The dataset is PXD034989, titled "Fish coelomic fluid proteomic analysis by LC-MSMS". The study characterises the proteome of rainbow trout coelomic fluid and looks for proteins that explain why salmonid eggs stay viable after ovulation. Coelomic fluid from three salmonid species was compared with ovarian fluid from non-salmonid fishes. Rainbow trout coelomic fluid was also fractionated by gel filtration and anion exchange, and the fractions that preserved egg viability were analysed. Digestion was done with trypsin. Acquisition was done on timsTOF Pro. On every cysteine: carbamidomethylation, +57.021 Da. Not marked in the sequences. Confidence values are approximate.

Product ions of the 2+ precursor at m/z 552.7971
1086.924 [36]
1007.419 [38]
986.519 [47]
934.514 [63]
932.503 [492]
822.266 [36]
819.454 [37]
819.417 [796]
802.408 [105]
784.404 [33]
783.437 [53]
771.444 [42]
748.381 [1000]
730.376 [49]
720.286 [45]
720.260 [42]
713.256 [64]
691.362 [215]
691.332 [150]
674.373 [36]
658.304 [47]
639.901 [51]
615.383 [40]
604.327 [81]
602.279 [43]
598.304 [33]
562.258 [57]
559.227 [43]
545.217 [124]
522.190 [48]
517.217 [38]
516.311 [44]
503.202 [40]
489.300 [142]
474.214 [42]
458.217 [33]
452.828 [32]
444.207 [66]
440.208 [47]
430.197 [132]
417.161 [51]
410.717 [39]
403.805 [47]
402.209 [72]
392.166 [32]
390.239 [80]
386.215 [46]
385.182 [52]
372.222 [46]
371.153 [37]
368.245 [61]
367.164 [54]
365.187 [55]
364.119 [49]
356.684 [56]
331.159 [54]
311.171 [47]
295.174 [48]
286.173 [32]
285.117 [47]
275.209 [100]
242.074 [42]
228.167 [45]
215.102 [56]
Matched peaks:
y2+ +KK	275.209
y3+ +D	390.239
y4+ +V	489.300
y5+ +D	604.327
y6+ +S	691.362
y7+ +G	748.381
y8+ +A	819.417
y9+ +L	932.503
b3+ +TAL	286.173
y3-H2O+	372.222
y7-H2O+	730.376
y10-NH3+	986.519
internal-DV	215.102
internal-SDVD	417.161
Suggested sequence: TALAGSDVDKK
Reliability: 99%
Mods: none | Theoretical neutral mass: 1103.5823 Da | Bonds covered: 8 of 10 | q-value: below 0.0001